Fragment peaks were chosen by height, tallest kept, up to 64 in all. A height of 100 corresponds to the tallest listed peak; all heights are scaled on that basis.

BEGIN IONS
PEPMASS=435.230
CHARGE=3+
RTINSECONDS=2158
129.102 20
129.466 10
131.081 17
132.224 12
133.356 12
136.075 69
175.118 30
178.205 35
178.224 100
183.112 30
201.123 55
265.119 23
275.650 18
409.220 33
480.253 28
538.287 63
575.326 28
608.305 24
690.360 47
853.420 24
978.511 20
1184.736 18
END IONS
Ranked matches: {"EVPK[GG]QQAAYR": 0.99}
Chemical formula: C56H90N18O18
Intensity explained: 47%
Bond coverage: 6 of 9
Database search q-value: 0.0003
Source protein: Protein RCC2 (RCC2, Q9P258)
Residues: 121-130
Species: Homo sapiens
Observed mass: 1302.668 Da
Residues the ladder does not order: E1-V2, K4-Q5, A8-Y9
Labelled peaks:
| m/z | ion |
|---|---|
| 136.075 | immonium Y |
| 538.287 | y8^2 |
| 201.123 | a2 |
| 409.220 | y3 |
| 175.118 | y1 |
| 480.253 | y4 |
| 608.305 | y5 |
| 978.511 | y7 |
| 275.650 | b4-H2O^2 |

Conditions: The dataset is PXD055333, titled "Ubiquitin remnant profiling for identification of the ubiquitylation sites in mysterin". The specimen is from Homo sapiens. HEK293T lysates trypsin-digested; K-ε-GG ubiquitin remnant peptides enriched (PTMScan kit); EASY-nLC 1200 C18 120-min gradient; Orbitrap Fusion Lumos DDA, HCD 30%. Digestion: trypsin. The spectra come from Orbitrap Fusion Lumos, and fragmentation was by HCD.